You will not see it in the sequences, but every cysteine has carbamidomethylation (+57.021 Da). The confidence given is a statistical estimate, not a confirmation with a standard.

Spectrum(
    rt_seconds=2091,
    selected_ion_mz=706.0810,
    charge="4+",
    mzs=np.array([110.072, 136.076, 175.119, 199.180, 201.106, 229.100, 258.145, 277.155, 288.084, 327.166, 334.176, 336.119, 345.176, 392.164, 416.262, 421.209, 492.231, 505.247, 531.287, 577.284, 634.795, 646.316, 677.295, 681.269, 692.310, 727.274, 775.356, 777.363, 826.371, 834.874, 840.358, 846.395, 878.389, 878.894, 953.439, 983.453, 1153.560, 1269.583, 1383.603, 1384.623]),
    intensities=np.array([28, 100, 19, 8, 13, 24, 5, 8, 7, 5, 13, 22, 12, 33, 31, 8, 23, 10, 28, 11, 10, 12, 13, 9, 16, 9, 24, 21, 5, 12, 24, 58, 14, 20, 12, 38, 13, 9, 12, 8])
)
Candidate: YGDLPMYIISN(+0.98)GIDDGLHAEDDQLR (0.99)
Modified residues: deamidation on N11; Formula: C122H185N31O44S; Matched intensity: 88%; Backbone bonds with an ion: 17 of 24; Protein: Klotho (KL, Q9UEF7); Organism: Homo sapiens; Neutral mass: 2820.295 Da; Residues the ladder does not order: Y1-D3, L4-M6, G12-I13, G16-L17, Q23-L24
Matched peaks: immonium H = 110.072 | immonium Y = 136.076 | y1 = 175.119 | int PM-CO = 201.106 | int PM = 229.100 | int YI = 277.155 | int DDG = 288.084 | b3 = 336.119 | int PMY = 392.164 | y3 = 416.262 | y8++ = 492.231 | int LPMY = 505.247 | y4 = 531.287 | y10++ = 577.284 | y11++ = 634.795 | y5 = 646.316 | b6 = 677.295 | y12++ = 692.310 | y6 = 775.356 | y14++ = 777.363 | y15-NH3++ = 826.371 | y15++ = 834.874 | b7 = 840.358 | y7 = 846.395 | y16++ = 878.389 | y16++ isotope = 878.894 | b8 = 953.439 | y8 = 983.453 | b10 = 1153.560 | y12 = 1383.603

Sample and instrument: Taxon: Homo sapiens. Tissue/cell lysates in RIPA, 50 ug run on SDS-PAGE, 75-150 kDa band excised, in-gel trypsin digestion without alkylation, nanoLC Dionex Ultimate 3000 with Q Exactive PRM. Sample details: method: PRM, Q Exactive, gel band 75-150 kDa; material: recombinant human full-length alpha-Klotho protein (control). Enzymatic digestion was performed using trypsin. The data were collected using HCD fragmentation.